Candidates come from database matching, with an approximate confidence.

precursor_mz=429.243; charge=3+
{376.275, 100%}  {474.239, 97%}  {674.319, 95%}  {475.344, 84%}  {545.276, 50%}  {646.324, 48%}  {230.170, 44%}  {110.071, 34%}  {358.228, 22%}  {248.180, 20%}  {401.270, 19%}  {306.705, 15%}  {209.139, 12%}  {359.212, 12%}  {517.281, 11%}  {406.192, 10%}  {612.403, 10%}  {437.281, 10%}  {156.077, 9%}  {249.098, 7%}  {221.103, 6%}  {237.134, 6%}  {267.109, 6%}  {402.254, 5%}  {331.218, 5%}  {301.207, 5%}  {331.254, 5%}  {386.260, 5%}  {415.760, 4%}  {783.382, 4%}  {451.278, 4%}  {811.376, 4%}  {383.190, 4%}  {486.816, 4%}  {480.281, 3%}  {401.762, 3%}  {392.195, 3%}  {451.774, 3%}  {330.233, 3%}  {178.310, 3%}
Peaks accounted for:
376.275: y_1
474.239: b_2
674.319: b_4
475.344: y_2
545.276: b_3
646.324: a_4
230.170: tag ion
110.071: H immonium
306.705: y_3(2+)
209.139: internal HV-CO
359.212: b_1
517.281: a_3
406.192: b_5(2+)
612.403: y_3
249.098: internal EH-H2O
237.134: internal HV
267.109: internal EH
331.218: a_1
783.382: a_5
811.376: b_5
Top hit: (tmt)-EDAEHVK(tmt)
ID confidence: 0.99
Close rivals: n/a
Modifications: a TMT 6/10/11-plex tag on the N-terminus and a TMT 6/10/11-plex tag on K7 | Elemental formula: C50[13C]8H94N12[15N]2O18 | Share of listed intensity explained: 82% | Protein match: Cadherin-1 (Cdh1, P09803) | Taxon: Mus musculus | Order taken from the database: none

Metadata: The specimen is from Mus musculus. Gnotobiotic mice were colonized with a bacterial consortium, a fungal consortium, both, or kept germ-free to study how gut fungi change the host proteome. Jejunal tissue was analysed with TMT 6-plex labelling, with several samples mixed in each run. Conditions of this sample: material: jejunal tissue. The protease used was trypsin. Setup: Orbitrap Fusion Lumos, HCD.